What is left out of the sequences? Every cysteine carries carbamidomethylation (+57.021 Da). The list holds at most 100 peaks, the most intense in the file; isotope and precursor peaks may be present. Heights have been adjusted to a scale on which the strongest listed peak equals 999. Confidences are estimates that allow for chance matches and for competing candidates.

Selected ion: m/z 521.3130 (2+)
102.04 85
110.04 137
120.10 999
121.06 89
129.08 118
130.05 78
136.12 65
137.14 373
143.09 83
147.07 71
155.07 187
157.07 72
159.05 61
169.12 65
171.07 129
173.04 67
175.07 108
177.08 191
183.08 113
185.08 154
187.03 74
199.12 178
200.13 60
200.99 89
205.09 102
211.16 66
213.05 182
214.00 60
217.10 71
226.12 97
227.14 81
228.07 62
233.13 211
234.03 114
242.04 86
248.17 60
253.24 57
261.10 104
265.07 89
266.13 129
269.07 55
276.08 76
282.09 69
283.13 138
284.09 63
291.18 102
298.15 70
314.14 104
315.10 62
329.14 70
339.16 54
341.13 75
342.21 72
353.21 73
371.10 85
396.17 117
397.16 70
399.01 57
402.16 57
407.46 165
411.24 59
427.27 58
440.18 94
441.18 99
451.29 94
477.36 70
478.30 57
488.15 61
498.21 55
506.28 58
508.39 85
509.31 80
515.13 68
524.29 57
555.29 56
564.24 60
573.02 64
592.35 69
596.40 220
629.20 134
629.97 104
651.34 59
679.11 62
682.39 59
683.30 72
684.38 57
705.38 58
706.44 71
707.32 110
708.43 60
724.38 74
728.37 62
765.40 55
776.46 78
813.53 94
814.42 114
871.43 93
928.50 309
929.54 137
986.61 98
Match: IGFQSLIQK[Label:13C(6)15N(2)], confident
Calculated monoisotopic mass: 1040.6110 Da; Precursor mass error: +0.4 ppm; Organism: Homo sapiens
Fragment ions: 155.07 y1 +K[Label:13C(6)15N(2)], 283.13 y2 +Q, 396.17 y3 +I, 596.40 y5 +SL, 724.38 y6 +Q, 871.43 y7 +F, 928.50 y8 +G, 171.07 b2 +IG, 137.14 y1-H2O, 265.07 y2-H2O, 266.13 y2-NH3, 706.44 y6-H2O, 515.13 b5-H2O, 629.20 b6-NH3, 143.09 a2, 120.10 imm F, 929.54 y8 M+1

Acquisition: Source organism: Homo sapiens. Instrument used: Orbitrap Fusion. Expect fragment mass errors of up to 0.5 m/z.